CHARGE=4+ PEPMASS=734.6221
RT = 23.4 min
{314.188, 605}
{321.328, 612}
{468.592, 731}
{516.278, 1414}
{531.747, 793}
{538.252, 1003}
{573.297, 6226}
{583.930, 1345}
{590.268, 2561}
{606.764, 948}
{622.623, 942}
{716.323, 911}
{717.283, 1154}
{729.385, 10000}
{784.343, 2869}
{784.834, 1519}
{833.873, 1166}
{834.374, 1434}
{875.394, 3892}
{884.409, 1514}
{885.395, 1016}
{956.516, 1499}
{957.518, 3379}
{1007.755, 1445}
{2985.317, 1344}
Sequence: HQM(ox)PAYHLM(ox)APGGSGVTLVNIGVGPSNAK
Est. probability: 90%
Mods: oxidation on M3 and oxidation on M9; Formula: C127H203N37O39S2; Theoretical neutral mass: 2934.4480 Da; Precursor mass error: +3.8 ppm; Matched intensity: 62%; Cleavages seen: 8 of 28; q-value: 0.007; Protein: AMP nucleosidase (amn, A0A0H3C461); Location: 258-286
Annotation: 516.28 (y5), 573.30 (y6), 606.76 (b10(2+)), 729.39 (y8), 784.34 (b15(2+)), 833.87 (b16(2+)), 834.37 (b16(2+) isotope), 875.39 (b17-H2O(2+)), 884.41 (b17(2+)), 956.52 (y10)

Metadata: The sample originates from Caulobacter vibrioides NA1000. Cells lysed by pressure disruption, TCA/acetone protein precipitation, Lys-C/trypsin digestion, SCX fractionation, Fe-IMAC phosphopeptide enrichment; nano-LC C18 reversed phase, Q Exactive data-dependent MS/MS, positive mode. Experimental condition: strain: NA1000; material: cells; genotype: wild type; time: exponential phase; medium: PYE; extract: SCX fraction, IMAC phosphopeptide enrichment. Protease for the digest: trypsin. Fragmentation was carried out by HCD, with Q Exactive as the instrument.